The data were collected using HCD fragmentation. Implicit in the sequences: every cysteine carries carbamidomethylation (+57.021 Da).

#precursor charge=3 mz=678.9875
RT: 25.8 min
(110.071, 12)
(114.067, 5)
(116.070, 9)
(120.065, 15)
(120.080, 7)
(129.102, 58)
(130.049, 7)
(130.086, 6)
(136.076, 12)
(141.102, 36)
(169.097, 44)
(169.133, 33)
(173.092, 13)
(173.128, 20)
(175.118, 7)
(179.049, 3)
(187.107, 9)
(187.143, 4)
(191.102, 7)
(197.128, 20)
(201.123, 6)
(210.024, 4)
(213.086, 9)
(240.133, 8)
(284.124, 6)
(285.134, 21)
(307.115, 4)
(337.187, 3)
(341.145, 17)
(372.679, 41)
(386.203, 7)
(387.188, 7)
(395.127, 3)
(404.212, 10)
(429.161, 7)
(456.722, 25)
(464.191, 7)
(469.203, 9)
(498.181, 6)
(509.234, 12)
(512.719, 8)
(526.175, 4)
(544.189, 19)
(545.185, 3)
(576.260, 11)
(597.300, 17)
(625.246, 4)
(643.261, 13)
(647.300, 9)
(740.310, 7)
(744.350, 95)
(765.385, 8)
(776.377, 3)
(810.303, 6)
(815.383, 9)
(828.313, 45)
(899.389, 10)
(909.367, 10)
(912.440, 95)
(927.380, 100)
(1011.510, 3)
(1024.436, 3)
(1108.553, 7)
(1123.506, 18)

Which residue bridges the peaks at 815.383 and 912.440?
For a gap of 97.057, the match is proline (P), with residue mass 97.053.

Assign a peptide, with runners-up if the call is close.
#1 FHPDTDDVPVPAPAGDQKE	almost certain

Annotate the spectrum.
immonium H 110.071; immonium F 120.080; y1-H2O 130.049; int. PA-CO 141.102; int. PA 169.097; int. VP-CO 169.133; int. VP 197.128; int. PD 213.086; int. APA 240.133; b2 285.134; int. PAPA 337.187; int. PAGD 341.145; y7(2+) 372.679; y3-H2O 386.203; y3-NH3 387.188; y3 404.212; int. PDTD 429.161; y9(2+) 456.722; b8(2+) 464.191; int. PAGDQ 469.203; int. PAPAGD 509.234; b9(2+) 512.719; int. PDTDD 544.189; y5 576.260; int. PAGDQK 597.300; y6 647.300; y7 744.350; b7-H2O 810.303; y8 815.383; b7 828.313; a8 899.389; b8-H2O 909.367; y9 912.440; b8 927.380; y10 1011.510; b9 1024.436; y11 1108.553; b10 1123.506

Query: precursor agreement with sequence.
The expected m/z is 678.9850, making the error +3.7 ppm.

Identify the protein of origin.
Nucleobindin-1 (NUCB1, Q02818), residues 422 to 440.

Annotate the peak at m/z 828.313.
Ion: b7. m/z: 828.313. Corresponds to the first 7 residues (FHPDTDD), charge 1+.